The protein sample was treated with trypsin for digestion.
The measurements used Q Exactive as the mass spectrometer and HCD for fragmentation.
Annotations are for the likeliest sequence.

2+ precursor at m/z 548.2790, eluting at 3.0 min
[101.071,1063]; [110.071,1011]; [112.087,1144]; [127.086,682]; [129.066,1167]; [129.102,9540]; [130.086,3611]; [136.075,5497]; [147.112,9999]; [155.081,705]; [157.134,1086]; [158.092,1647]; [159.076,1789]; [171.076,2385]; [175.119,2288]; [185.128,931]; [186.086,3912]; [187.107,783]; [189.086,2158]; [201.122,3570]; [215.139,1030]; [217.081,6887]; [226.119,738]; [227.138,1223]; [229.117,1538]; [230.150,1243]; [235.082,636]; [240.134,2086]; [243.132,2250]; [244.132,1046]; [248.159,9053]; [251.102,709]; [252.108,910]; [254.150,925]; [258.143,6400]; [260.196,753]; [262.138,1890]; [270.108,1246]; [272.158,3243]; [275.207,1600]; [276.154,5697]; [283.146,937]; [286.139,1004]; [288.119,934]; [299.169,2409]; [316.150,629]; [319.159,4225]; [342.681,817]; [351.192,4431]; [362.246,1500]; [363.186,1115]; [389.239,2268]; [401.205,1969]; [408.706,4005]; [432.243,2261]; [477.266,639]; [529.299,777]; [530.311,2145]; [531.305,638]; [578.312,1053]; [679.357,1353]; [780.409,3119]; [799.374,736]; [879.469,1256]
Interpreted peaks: y_1 at 147.112, y_2 at 275.207, y_4 at 477.266, y_5 at 578.312, y_6 at 679.357, y_7 at 780.409, y_8 at 879.469, b_2 at 217.081, b_3 at 316.150, y_1-H2O at 129.102, y_1-NH3 at 130.086, a_2 at 189.086
Peptide matches:
1) TDVTTTSDKK (near certain, 99%)
Molecular formula: C44H78N12O20
Mass error: -1.9 ppm
Share of listed intensity explained: 29%
Bonds covered: 7 of 9
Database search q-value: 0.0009